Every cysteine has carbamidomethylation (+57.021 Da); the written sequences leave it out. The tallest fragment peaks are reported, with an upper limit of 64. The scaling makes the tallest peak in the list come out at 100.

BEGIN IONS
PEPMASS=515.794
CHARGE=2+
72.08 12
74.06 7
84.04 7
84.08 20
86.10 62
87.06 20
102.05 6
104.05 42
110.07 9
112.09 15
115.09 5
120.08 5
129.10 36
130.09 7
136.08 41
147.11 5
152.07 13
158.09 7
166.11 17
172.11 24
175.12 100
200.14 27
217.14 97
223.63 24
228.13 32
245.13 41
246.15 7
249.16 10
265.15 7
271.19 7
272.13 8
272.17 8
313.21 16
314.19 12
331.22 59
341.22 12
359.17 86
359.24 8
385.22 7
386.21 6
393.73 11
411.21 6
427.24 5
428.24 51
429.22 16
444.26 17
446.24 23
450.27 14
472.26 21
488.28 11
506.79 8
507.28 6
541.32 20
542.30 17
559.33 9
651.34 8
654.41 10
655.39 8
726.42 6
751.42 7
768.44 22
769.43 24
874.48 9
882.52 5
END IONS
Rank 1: MLNILN(+0.98)RR - strong; alternatively MLNIIN(+0.98)RR - very weak
These differ only by I and L, which have the same mass.
Modified residues: deamidation on N6 | Molecular formula: C43H79N15O12S | Monoisotopic mass: 1029.5753 Da | Intensity explained: 70% | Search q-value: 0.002
Annotation under the best match: imm. L/I = 86.10 | imm. N = 87.06 | imm. M = 104.05 | imm. R-NH3 = 112.09 | y1-NH3 = 158.09 | y1 = 175.12 | internal LN-CO = 200.14 | a2 = 217.14 | internal LN = 228.13 | b2 = 245.13 | internal N(+0.98)R = 272.13 | y2-H2O = 313.21 | y2-NH3 = 314.19 | y2 = 331.22 | internal LNI = 341.22 | b3 = 359.17 | y6-NH3^2 = 385.22 | y6^2 = 393.73 | y3-H2O = 428.24 | y3-NH3 = 429.22 | a4 = 444.26 | y3 = 446.24 | y7^2 = 450.27 | b4 = 472.26 | p-H2O^2 = 506.79 | p-NH3^2 = 507.28 | y4-H2O = 541.32 | y4-NH3 = 542.30 | y4 = 559.33 | y5-NH3 = 655.39 | y6-NH3 = 769.43 | y7-NH3 = 882.52

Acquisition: Species listed for the study: Aedes aegypti and Dengue virus. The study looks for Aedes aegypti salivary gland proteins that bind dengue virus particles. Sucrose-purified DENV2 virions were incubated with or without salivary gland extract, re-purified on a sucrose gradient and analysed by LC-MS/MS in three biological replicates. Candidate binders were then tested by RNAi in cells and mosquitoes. Proteins were proteolysed with trypsin.